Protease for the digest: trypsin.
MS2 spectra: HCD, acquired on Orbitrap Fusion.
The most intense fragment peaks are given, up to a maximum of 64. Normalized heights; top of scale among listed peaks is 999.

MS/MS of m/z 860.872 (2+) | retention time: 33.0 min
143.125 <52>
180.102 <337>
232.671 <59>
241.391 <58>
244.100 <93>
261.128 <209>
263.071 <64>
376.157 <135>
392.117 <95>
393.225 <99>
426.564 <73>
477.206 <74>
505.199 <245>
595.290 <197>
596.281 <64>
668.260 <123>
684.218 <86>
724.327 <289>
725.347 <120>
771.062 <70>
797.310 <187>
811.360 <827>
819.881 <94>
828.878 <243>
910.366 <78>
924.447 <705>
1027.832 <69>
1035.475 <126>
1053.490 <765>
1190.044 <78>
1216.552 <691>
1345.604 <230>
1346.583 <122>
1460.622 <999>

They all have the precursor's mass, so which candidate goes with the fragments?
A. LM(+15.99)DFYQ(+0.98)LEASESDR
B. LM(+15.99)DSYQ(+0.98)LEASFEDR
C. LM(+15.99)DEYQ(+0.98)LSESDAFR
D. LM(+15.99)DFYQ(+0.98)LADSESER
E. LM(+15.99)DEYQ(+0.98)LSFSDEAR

C - LM(+15.99)DEYQ(+0.98)LSESDAFR.

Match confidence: 99%
Annotated peaks: 261.128 = b2 | 263.071 = int M(+15.99)D | 376.157 = b3 | 392.117 = int M(+15.99)DE | 393.225 = y3 | 477.206 = a4 | 505.199 = b4 | 595.290 = y5 | 668.260 = b5 | 724.327 = y6 | 797.310 = b6 | 811.360 = y7 | 828.878 = precursor-CH4SO²⁺ | 924.447 = y8 | 1035.475 = y9-H2O | 1053.490 = y9 | 1216.552 = y10 | 1345.604 = y11 | 1460.622 = y12